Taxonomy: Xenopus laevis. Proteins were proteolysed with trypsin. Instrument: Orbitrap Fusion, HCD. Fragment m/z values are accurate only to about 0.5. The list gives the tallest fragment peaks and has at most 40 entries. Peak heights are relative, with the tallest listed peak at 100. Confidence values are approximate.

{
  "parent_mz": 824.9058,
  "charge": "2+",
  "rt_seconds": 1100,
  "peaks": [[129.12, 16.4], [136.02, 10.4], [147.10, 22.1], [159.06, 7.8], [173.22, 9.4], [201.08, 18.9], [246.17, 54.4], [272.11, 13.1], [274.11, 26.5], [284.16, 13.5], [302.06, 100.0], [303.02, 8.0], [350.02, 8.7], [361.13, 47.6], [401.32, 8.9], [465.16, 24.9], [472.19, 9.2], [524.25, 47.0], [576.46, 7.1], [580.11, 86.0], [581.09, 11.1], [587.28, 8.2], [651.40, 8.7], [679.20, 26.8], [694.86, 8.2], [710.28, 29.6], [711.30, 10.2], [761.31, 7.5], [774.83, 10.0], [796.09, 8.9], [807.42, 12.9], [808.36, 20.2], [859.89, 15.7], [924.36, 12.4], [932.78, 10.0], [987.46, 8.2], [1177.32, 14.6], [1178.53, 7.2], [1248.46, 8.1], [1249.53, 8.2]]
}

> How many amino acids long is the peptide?
16 residues.

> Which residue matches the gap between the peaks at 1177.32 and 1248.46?
Gap: 71.14 | Match: alanine (A) | Residue mass: 71.04

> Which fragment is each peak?
y1 +K at 147.10, y5 at 587.28, y9 at 987.46, y11 +CS at 1177.32, y12 +A at 1248.46, b2 +SL at 201.08, b3 +A at 272.11, b4 +E at 401.32, b5 +A at 472.19, y1-H2O at 129.12, a2 at 173.22

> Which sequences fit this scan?
SLAEACSEGDVNAVRK, 99%

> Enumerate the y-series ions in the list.
y1, y5, y9, y11 and y12.

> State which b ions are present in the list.
b2, b3, b4 and b5.

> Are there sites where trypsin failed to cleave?
1 (after R15).

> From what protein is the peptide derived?
Ankyrin repeat domain-containing protein 17 (LOC108704484, A0A8J1M1Q9), residues 234 to 249; number of other genes with the same peptide: 2.